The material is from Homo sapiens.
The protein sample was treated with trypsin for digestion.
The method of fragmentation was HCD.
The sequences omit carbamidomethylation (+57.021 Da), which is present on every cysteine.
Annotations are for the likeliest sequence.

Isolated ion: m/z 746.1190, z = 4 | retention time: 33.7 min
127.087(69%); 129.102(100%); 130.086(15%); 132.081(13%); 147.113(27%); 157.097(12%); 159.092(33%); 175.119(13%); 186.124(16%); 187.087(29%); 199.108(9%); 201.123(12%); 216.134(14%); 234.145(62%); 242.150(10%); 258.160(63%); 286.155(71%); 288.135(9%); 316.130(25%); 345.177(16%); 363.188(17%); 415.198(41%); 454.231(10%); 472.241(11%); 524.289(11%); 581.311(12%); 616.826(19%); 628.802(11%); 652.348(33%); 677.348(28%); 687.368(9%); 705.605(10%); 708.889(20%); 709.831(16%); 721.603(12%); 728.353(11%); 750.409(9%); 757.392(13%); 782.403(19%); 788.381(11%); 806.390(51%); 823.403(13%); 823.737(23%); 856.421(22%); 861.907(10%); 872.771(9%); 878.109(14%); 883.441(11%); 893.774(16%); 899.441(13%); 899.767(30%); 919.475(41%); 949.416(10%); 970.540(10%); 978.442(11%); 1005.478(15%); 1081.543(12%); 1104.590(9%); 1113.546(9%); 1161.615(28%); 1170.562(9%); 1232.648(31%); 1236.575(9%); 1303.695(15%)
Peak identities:
147.113: y_1 +K
234.145: y_2 +S
363.188: y_3 +E
677.348: y_6 +SNL
806.390: y_7 +E
919.475: y_8 +I
524.289: y_9++ +K
1104.590: y_10 +G
1161.615: y_11 +G
581.311: y_11++
1232.648: y_12 +A
616.826: y_12++
1303.695: y_13 +A
652.348: y_13++
708.889: y_14++ +L
782.403: y_15++ +M[Oxidation]
883.441: y_17++ +SD
1005.478: y_19++ +ED
1170.562: y_22++ +DSK
823.403: y_23+++ +K
856.421: y_24+++ +V
899.441: y_25+++ +E
286.155: b_2 +VW
415.198: b_3 +E
757.392: b_6 +VKD
709.831: b_12++
129.102: y_1-H2O
130.086: y_1-NH3
216.134: y_2-H2O
345.177: y_3-H2O
788.381: y_7-H2O
750.409: y_15-CH4SO++
258.160: a_2
186.124: int GK
288.135: int WE-CO
316.130: int WE
472.241: int EVKD
159.092: immonium W
823.737: y_23+++ iso1
899.767: y_25+++ iso1
Candidate: VWEVKDSKEDSDM[Oxidation]LAAGGKIESNLESK (near certain, 99%)
Modifications: oxidation on M13; Formula: C126H205N33O48S; Calculated monoisotopic mass: 2980.4335 Da; Precursor error: +4.5 ppm; Matched intensity: 75%; Backbone bonds with an ion: 20 of 26; From protein: Reticulon-4 (RTN4, Q9NQC3); Residues: 393-419; Species: Homo sapiens; Observed mass: 2980.447 Da; Order taken from the database: V1-W2, S7-K8, E9-D10, S11-D12, S22-L24